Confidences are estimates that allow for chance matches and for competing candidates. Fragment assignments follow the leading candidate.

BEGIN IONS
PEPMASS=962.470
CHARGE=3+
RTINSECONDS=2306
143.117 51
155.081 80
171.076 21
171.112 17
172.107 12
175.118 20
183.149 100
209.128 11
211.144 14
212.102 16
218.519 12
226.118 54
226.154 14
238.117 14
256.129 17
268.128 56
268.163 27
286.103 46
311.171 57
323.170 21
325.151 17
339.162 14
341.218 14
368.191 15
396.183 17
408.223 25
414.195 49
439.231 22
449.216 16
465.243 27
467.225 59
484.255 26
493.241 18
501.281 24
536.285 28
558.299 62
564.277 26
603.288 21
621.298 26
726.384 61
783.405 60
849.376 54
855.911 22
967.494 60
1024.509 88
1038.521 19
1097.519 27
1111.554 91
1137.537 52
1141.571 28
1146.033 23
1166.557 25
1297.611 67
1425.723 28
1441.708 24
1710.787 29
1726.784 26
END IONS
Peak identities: 175.118 (y(1) +R), 501.281 (y(5)), 558.299 (y(6) +G), 726.384 (y(8) +PA), 783.405 (y(9) +G), 967.494 (y(11) +PS), 484.255 (y(11)++), 1024.509 (y(12) +G), 1111.554 (y(13) +S), 1297.611 (y(15) +GE), 1425.723 (y(16) +K), 1710.787 (y(19) +P[Oxidation]GD), 855.911 (y(19)++), 1137.537 (y(26)++), 171.112 (b(2) +GL), 311.171 (b(4)-H2O), 143.117 (a(2)), 155.081 (int GP), 171.076 (int GP[Oxidation]), 226.118 (int GPA), 238.117 (int GPT-H2O), 256.129 (int GPT), 268.128 (int GPP[Oxidation]), 268.163 (int IGP), 286.103 (int P[Oxidation]GD), 323.170 (int PAGP), 325.151 (int GPP[Oxidation]G), 414.195 (int P[Oxidation]GDK), 467.225 (int P[Oxidation]GPAGA), 493.241 (int PP[Oxidation]GPAG)
Putative peptide: GLTGP[Oxidation]IGPP[Oxidation]GPAGAP[Oxidation]GDKGESGPSGPAGPTGAR
Match probability: 0.20
Runners-up: GLTGPIGP[Oxidation]P[Oxidation]GPAGAP[Oxidation]GDKGESGPSGPAGPTGAR (confidence 0.05); GLTGPIGPP[Oxidation]GP[Oxidation]AGAP[Oxidation]GDKGESGPSGPAGPTGAR (confidence 0.05)
Measured neutral mass: 2884.388 Da

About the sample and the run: The material is from Homo sapiens. Sample conditions: material: skin, inner arm (sun-protected); extract: insoluble ECM fraction (CNBr digest). Protease for the digest: trypsin. Instrument of acquisition: LTQ Orbitrap Velos.